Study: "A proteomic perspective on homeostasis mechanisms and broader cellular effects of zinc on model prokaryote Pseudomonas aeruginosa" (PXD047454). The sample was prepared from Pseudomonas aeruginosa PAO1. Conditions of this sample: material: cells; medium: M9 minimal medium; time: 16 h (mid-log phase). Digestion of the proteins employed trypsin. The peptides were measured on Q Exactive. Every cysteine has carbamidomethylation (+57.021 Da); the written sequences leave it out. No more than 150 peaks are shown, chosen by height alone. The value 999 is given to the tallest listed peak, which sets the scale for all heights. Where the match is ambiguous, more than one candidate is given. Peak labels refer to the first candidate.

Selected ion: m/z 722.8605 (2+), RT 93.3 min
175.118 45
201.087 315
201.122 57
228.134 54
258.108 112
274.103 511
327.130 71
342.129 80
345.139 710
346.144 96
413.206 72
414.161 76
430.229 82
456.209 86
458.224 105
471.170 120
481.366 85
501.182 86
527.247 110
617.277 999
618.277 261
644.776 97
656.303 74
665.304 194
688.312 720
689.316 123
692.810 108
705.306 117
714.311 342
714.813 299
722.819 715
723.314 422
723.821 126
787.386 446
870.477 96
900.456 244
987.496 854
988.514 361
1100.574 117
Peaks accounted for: 201.087 is internal EA | 201.122 is internal IS | 258.108 is internal GEA | 274.103 is b3 | 327.130 is b4-H2O | 342.129 is internal PDE | 345.139 is b4 | 346.144 is b4+i | 430.229 is a5 | 458.224 is b5 | 471.170 is internal PDEE | 527.247 is b6-H2O | 617.277 is y5 | 618.277 is y5+i | 688.312 is y6 | 689.316 is y6+i | 787.386 is y7 | 900.456 is y8 | 987.496 is y9 | 1100.574 is y10
Candidate sequences:
  SGEAISLVAPDEEK: 99%
Mods: none | Cleavages seen: 7 of 13 | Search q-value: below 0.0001 | Protein match: ATP-dependent RNA helicase RhlE (rhlE, Q9I689) | Position in protein: 346-359 | Protein's organism: Pseudomonas aeruginosa | Stretches of unproven order: S1-E3, P10-K14